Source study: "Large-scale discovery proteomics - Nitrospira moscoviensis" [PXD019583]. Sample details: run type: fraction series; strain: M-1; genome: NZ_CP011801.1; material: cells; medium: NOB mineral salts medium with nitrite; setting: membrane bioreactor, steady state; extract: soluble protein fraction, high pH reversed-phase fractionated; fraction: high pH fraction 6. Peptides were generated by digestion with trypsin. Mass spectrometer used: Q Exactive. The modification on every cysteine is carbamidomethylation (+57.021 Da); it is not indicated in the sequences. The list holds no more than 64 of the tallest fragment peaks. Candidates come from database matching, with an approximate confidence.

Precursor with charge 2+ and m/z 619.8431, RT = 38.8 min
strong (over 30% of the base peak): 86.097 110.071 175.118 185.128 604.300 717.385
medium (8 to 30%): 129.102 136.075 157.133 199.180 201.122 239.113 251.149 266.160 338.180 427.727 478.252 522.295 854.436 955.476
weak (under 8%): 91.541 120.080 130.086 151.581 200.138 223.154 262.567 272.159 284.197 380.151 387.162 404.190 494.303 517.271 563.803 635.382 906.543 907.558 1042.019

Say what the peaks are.
175.118 y1+
404.190 y3+
517.271 y4+
604.300 y5+
717.385 y6+
854.436 y7+
427.727 y7++
478.252 y8++
185.128 b2+
284.197 b3+
522.295 b5+
635.382 b6+
387.162 y3-NH3+
157.133 a2+
494.303 a5+
201.122 VT internal
223.154 HL-CO internal
239.113 TH internal
251.149 HL internal
272.159 AVT internal
338.180 VTH internal
86.097 Imm-L/I
110.071 Imm-H

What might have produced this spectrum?
#1 LAVTHLSLNDR, 0.99

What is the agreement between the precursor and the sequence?
The deviation from the calculated m/z of 619.8462 is -5.0 ppm.